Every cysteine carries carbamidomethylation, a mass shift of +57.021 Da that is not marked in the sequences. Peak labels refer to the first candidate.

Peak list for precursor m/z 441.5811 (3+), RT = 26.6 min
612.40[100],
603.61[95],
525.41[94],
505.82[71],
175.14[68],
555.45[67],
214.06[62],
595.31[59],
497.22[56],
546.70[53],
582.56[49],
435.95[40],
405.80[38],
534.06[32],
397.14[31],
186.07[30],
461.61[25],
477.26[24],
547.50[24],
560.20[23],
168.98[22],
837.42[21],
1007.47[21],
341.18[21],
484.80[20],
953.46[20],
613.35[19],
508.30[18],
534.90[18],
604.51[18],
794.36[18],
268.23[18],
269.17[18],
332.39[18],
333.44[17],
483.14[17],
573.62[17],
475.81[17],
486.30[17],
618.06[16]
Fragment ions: 175.14: y1; 525.41: y4; 341.18: y5^2; 405.80: y6^2; 505.82: y8^2; 555.45: y9^2; 612.40: y10^2; 214.06: b2; 497.22: b9^2; 508.30: y4-NH3; 186.07: a2; 435.95: parent-H2O^3
Best hit: VNVAEERPPRR - 0.99
PTMs: none; Monoisotopic mass: 1321.7215 Da; Mass error: -0.0 ppm; Matched intensity: 47%; Bonds covered: 8 of 10; Neutral mass: 1321.721 Da; Order not shown by the fragments: A4-E5

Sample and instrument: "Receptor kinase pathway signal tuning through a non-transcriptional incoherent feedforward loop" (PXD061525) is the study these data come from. The origin of the sample is Arabidopsis thaliana. Experimental condition: treatment: CLE45 peptide; material: roots; dose: 20 nM; time: 3 h treatment; extract: anti-GFP immunoprecipitate, gel lane 15-250 kDa. Cleavage enzyme: trypsin. MS instrument: Orbitrap Fusion. Fragment tolerance: 0.5 m/z.